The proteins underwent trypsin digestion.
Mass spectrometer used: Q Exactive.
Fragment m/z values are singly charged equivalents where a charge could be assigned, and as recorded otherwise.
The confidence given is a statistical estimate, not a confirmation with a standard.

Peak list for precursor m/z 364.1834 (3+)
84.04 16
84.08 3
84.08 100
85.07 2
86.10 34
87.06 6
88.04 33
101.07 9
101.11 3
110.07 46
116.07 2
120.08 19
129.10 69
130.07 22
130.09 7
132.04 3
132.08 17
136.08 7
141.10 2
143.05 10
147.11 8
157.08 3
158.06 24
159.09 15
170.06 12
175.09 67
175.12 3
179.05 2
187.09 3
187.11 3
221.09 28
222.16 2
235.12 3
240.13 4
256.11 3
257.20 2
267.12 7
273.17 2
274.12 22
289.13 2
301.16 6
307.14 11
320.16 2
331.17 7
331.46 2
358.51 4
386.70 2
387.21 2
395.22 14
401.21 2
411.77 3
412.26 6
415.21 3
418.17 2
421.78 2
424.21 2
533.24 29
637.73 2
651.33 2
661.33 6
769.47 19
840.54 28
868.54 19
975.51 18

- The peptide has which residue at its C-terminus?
  K, that is, lysine.

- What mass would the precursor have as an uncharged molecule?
  1089.528 Da, obtained as 3 × (m/z − 1.00728).

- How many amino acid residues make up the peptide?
  Number of residues: 8.

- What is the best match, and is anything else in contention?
  DWKKPEC[Carbamidomethyl]K (confidence 99%)

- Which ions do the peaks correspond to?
  m/z 84.04: E-H2O immonium
m/z 84.08: K-NH3 immonium
m/z 88.04: a1+
m/z 101.11: K immonium
m/z 129.10: y1-H2O+
m/z 130.09: y1-NH3+
m/z 147.11: y1+
m/z 159.09: W immonium
m/z 267.12: y4++
m/z 274.12: a2+
m/z 289.13: y2-H2O+
m/z 307.14: y2+
m/z 331.17: y5++
m/z 358.51: parent-NH3+++
m/z 386.70: y6-NH3++
m/z 395.22: y6++
m/z 418.17: y3-H2O+
m/z 533.24: y4+
m/z 661.33: y5+
m/z 975.51: y7+